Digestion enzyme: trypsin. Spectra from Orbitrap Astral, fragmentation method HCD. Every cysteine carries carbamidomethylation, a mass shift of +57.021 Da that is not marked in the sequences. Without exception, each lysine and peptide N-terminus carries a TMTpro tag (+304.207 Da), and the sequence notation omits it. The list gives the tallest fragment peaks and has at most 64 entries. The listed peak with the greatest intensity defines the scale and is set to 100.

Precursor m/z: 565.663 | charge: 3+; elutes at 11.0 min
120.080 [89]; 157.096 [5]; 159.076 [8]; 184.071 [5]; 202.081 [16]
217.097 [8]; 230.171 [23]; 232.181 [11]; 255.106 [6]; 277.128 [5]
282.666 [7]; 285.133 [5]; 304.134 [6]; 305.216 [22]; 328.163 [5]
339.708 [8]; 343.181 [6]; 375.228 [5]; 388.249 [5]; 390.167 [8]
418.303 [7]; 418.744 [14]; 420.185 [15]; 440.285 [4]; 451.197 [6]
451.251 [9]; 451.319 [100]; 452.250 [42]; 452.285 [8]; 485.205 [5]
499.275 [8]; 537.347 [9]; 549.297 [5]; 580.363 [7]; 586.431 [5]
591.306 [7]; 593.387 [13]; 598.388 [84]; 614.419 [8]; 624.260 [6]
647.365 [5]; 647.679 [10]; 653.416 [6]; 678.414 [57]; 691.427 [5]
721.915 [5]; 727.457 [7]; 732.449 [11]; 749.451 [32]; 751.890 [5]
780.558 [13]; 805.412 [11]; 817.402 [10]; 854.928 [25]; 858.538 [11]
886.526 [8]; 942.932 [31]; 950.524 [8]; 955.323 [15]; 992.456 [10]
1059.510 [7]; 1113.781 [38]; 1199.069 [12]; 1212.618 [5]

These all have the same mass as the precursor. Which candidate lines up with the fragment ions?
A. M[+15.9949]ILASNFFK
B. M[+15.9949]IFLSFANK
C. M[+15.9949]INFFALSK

Which one? A, M[+15.9949]ILASNFFK.

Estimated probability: 99%
Peak assignments: y1 = 451.32; y2 = 598.39; b1 = 452.25; b3 = 678.41; b4 = 749.45; b6 = 950.52; b3-CH4SO = 614.42; b6-CH4SO = 886.53; internal AS = 159.08; internal SN-H2O = 184.07; internal SN = 202.08; internal ASNF = 420.19; immonium F = 120.08